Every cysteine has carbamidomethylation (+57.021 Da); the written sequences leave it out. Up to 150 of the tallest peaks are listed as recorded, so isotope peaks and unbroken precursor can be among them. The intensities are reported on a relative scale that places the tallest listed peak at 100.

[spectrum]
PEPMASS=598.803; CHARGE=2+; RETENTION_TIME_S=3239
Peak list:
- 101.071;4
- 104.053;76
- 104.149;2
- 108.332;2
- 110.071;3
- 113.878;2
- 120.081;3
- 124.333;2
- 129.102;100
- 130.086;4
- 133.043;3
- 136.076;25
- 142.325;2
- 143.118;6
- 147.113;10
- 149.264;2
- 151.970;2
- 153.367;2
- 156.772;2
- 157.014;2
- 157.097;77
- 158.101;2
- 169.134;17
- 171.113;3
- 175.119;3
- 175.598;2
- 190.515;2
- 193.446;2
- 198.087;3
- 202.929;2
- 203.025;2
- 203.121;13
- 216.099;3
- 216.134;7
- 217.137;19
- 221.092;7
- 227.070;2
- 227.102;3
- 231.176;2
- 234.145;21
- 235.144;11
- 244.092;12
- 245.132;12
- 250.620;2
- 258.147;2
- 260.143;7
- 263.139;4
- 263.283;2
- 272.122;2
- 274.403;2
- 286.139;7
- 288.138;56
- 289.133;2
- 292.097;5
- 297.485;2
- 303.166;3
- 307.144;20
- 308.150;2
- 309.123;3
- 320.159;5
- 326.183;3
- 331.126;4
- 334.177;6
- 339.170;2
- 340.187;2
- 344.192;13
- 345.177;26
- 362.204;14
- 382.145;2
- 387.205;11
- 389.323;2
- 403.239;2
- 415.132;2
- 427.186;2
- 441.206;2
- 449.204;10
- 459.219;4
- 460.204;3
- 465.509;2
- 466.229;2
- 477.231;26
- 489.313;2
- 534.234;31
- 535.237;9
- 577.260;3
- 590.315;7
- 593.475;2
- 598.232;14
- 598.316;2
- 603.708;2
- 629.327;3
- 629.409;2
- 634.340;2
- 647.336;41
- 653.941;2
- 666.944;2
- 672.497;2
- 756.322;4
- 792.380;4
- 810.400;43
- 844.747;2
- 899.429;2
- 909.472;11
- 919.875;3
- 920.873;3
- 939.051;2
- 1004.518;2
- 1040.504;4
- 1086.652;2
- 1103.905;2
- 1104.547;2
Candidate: [Carbamyl]-LMVYGLDQSK
ID confidence: 99%
Next best: nothing close
Calculated monoisotopic mass: 1195.5907 Da; Matched intensity: 70%; Backbone bonds with an ion: 9 of 9; Protein's organism: Homo sapiens; Observed mass: 1195.591 Da; Order taken from the database: none
Explained peaks: 101.071 -> Imm-Q, 104.053 -> Imm-M, 129.102 -> a(1), 130.086 -> y(1)-NH3, 136.076 -> Imm-Y, 143.118 -> int. GL-CO, 147.113 -> y(1), 157.097 -> b(1), 158.101 -> b(1)+i, 171.113 -> int. GL, 198.087 -> int. QS-H2O, 216.099 -> int. QS, 216.134 -> y(2)-H2O, 221.092 -> int. YG, 234.145 -> y(2), 235.144 -> int. VY-CO, 244.092 -> int. DQ, 260.143 -> a(2), 263.139 -> int. VY, 286.139 -> int. GLD, 288.138 -> b(2), 320.159 -> int. VYG, 331.126 -> int. DQS, 334.177 -> int. YGL, 344.192 -> y(3)-H2O, 345.177 -> y(3)-NH3, 362.204 -> y(3), 387.205 -> b(3), 449.204 -> int. YGLD, 459.219 -> y(4)-H2O, 460.204 -> y(4)-NH3, 477.231 -> y(4), 590.315 -> y(5), 629.327 -> y(6)-H2O, 647.336 -> y(6), 810.400 -> y(7), 909.472 -> y(8), 1040.504 -> y(9)

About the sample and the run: Species of origin: Homo sapiens. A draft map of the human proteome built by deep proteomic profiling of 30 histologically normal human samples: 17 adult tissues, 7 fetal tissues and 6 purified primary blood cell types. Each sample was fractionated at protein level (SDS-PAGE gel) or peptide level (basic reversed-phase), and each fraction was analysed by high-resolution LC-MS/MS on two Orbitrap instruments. Conditions of this sample: clinical group: histologically normal; time: adult; material: monocytes; extract: basic reversed-phase peptide fractionation; method: basic reversed-phase fractionation, LTQ Orbitrap Velos; fraction: 22. Fragmentation method: HCD.